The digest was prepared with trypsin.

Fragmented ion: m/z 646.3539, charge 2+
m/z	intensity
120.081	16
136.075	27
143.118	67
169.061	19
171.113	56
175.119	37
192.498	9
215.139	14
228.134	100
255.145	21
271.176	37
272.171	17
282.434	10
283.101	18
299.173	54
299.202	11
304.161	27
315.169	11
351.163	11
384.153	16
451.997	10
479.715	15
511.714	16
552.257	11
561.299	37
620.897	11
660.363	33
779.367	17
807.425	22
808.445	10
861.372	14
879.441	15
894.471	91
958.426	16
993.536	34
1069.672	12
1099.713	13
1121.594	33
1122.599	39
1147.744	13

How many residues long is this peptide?
13 amino acid residues.

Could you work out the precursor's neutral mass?
1290.693 Da, found by subtracting 1.00728 from the m/z and multiplying the difference by 2.

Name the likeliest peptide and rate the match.
  AVGAVSFVSTTPR [near certain]

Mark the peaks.
120.08: immonium F | 143.12: a2 | 171.11: b2 | 175.12: y1 | 228.13: b3 | 255.15: y2-NH3 | 271.18: a4 | 272.17: y2 | 299.17: b4 | 561.30: y5 | 660.36: y6 | 894.47: y8 | 993.54: y9 | 1121.59: y11 | 1122.60: y11 M+1